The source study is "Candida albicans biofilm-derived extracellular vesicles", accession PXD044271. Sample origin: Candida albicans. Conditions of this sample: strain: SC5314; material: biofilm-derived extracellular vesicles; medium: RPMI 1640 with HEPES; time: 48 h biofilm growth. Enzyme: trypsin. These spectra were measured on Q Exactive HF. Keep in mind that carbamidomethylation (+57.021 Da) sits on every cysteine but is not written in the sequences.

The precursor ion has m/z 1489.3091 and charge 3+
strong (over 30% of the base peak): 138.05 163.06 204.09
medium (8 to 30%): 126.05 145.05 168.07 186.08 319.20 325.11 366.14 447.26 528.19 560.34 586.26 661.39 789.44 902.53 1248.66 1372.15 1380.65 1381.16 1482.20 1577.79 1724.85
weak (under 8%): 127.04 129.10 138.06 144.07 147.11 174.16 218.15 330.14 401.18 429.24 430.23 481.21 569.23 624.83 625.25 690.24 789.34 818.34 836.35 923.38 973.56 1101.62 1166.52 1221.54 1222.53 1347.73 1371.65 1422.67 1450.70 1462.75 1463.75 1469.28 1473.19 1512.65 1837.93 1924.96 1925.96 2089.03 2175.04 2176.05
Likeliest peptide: NSQANASYSLFDDVM[+15.9949]QALQTLQTAK carrying about 1705 Da of N-glycan of unsettled composition, taking the precursor as the M+1 isotope peak
P(correct): 90%
Precursor neutral mass: 4464.905 Da
Peak labels: 129.10 (y1-H2O); 138.05 (oxonium HexNAc fragment); 144.07 (oxonium HexNAc fragment); 147.11 (y1); 168.07 (oxonium HexNAc-2H2O); 186.08 (oxonium HexNAc-H2O); 204.09 (oxonium HexNAc); 218.15 (y2); 319.20 (y3); 330.14 (b3); 366.14 (oxonium HexHexNAc); 401.18 (b4); 429.24 (y4-H2O); 430.23 (y4-NH3); 447.26 (y4); 528.19 (oxonium Hex2HexNAc); 560.34 (y5); 569.23 (b6-NH3); 586.26 (b6); 624.83 (y11++); 661.39 (y6); 789.44 (y7); 818.34 (b8-H2O); 836.35 (b8); 902.53 (y8); 923.38 (b9); 973.56 (y9); 1101.62 (y10); 1166.52 (b11-NH3); 1248.66 (y11); 1347.73 (y12); 1380.65 (Y0++); 1381.16 (Y0++ 13C); 1462.75 (y13); 1463.75 (y13 13C); 1482.20 (Y1++); 1512.65 (b14); 1577.79 (y14); 1724.85 (y15); 1837.93 (y16); 1924.96 (y17); 1925.96 (y17 13C)